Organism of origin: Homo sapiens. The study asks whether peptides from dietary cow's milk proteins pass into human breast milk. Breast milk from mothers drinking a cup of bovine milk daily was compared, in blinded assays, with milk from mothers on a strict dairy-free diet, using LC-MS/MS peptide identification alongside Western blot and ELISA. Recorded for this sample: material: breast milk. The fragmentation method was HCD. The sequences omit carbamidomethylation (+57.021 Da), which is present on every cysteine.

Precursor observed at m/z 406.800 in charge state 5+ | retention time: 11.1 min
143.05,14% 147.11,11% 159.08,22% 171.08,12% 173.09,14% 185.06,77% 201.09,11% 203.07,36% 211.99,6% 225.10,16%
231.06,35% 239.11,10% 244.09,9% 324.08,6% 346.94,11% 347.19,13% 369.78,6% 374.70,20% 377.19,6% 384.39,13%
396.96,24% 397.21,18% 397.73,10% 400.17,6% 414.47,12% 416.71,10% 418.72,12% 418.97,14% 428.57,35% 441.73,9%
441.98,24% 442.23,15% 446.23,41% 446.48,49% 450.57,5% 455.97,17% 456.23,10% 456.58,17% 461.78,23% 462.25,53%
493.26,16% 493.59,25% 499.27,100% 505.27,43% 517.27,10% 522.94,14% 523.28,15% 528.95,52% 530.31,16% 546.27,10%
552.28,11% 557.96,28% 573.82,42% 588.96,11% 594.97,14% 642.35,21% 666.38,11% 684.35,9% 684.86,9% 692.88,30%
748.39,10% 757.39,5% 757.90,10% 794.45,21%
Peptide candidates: {"DDQSAETHSHKQSRLYK": 0.99}
PTMs: none
Intensity explained: 37%
Taxon: Homo sapiens
Precursor neutral mass: 2028.964 Da
Fragment matches: 462.25 -> y11 3+, 528.95 -> y13 3+, 505.27 -> y12 3+, 573.82 -> y9 2+, 203.07 -> a2, 428.57 -> y10 3+, 231.06 -> b2, 692.88 -> y11 2+, 557.96 -> y14 3+, 461.78 -> y7 2+, 642.35 -> y10 2+, 794.45 -> y6, 530.31 -> y8 2+, 147.11 -> y1, 748.39 -> y12-H2O 2+, 397.73 -> y6 2+, 757.39 -> y12 2+